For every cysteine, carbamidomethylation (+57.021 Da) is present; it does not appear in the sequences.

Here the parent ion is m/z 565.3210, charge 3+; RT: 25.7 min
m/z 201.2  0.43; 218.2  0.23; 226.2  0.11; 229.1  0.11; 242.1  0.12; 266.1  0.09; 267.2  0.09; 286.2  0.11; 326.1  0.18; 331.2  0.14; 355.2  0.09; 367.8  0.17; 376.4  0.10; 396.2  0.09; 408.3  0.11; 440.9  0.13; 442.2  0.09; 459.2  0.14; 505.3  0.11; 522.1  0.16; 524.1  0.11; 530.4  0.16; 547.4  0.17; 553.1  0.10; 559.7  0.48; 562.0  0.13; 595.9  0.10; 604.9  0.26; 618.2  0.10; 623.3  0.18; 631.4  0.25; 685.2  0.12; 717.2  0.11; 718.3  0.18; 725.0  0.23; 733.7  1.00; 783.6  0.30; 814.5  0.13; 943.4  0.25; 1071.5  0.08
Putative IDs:
- KVEEHKEELIQLAK - 99%
Modifications: none; Share of listed intensity explained: 62%; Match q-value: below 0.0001; Source protein: N-formyl-4-amino-5-aminomethyl-2-methylpyrimidine deformylase (ylmB, O31724); Protein's organism: Bacillus subtilis; Measured neutral mass: 1692.941 Da
Peak labels:
m/z 201.2  0.43 (y2-17); 218.2  0.23 (y2); 226.2  0.11 (?); 229.1  0.11 (?); 242.1  0.12 (?); 266.1  0.09 (?); 267.2  0.09 (?); 286.2  0.11 (?); 326.1  0.18 (?); 331.2  0.14 (y3); 355.2  0.09 (?); 367.8  0.17 (?); 376.4  0.10 (b6^2); 396.2  0.09 (?); 408.3  0.11 (?); 440.9  0.13 (b7^2); 442.2  0.09 (?); 459.2  0.14 (y4); 505.3  0.11 (b8^2); 522.1  0.16 (?); 524.1  0.11 (?); 530.4  0.16 (?); 547.4  0.17 (?); 553.1  0.10 (?); 559.7  0.48 (prec-18^3); 562.0  0.13 (b9^2); 595.9  0.10 (y10-18^2); 604.9  0.26 (y10^2); 618.2  0.10 (b10^2); 623.3  0.18 (b5); 631.4  0.25 (?); 685.2  0.12 (?); 717.2  0.11 (?); 718.3  0.18 (?); 725.0  0.23 (y12-18^2); 733.7  1.00 (y12^2); 783.6  0.30 (y13^2); 814.5  0.13 (y7); 943.4  0.25 (y8); 1071.5  0.08 (y9)

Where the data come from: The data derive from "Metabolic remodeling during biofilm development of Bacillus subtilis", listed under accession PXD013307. The sample analysed here came from Bacillus subtilis subsp. subtilis NCIB 3610 = ATCC 6051 = DSM 10. Conditions of this sample: strain: NCIB 3610; material: pellicle biofilm cells; time: 32 h. Digestion of the proteins employed trypsin. Which fragmentation method? HCD. MS2 resolution: low (0.5 m/z tolerance).